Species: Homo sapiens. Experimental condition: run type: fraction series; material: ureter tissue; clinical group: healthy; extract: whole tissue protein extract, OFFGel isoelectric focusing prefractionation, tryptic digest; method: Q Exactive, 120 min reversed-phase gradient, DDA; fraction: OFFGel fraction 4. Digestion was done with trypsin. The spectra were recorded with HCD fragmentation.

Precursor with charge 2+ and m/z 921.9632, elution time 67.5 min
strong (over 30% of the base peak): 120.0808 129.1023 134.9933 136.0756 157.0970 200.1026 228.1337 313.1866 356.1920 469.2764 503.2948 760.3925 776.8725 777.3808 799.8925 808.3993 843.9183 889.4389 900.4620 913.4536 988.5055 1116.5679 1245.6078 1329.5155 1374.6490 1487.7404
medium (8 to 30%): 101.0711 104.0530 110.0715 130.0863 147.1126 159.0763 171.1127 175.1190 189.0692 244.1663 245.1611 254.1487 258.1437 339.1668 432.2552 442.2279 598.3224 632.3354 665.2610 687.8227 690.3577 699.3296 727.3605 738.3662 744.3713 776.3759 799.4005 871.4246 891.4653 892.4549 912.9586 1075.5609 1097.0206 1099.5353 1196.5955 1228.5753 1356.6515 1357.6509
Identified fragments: 147.1126 [y1+] | 432.2552 [y3+] | 503.2948 [y4+] | 632.3354 [y5+] | 760.3925 [y6+] | 889.4389 [y7+] | 988.5055 [y8+] | 1116.5679 [y9+] | 1245.6078 [y10+] | 1374.6490 [y11+] | 687.8227 [y11++] | 1487.7404 [y12+] | 744.3713 [y12++] | 808.3993 [y13++] | 843.9183 [y14++] | 157.0970 [b1+] | 228.1337 [b2+] | 356.1920 [b3+] | 469.2764 [b4+] | 598.3224 [b5+] | 727.3605 [b6+] | 130.0863 [y1-NH3+] | 258.1437 [y2-H2O+] | 871.4246 [y7-H2O+] | 1099.5353 [y9-NH3+] | 1228.5753 [y10-NH3+] | 1356.6515 [y11-H2O+] | 799.4005 [y13-H2O++] | 799.8925 [y13-NH3++] | 339.1668 [b3-NH3+] | 129.1023 [a1+] | 912.9586 [prec-H2O++] | 913.4536 [prec-NH3++] | 200.1026 [internal-AQ] | 313.1866 [internal-AQL] | 442.2279 [internal-AQLE] | 101.0711 [immonium Q] | 1357.6509 [y11-H2O+ M+1]
Likeliest peptide: [Carbamyl]-IAQLEEQVEQEAREK
Match confidence: near certain
Mods: carbamylation on the N-terminus | Elemental formula: C76H127N23O30 | Calculated monoisotopic mass: 1841.9119 Da | Matched intensity: 68% | Source protein: Myosin-11 (MYH11, P35749) | Location: 1823-1837 | Order not shown by the fragments: R13-E14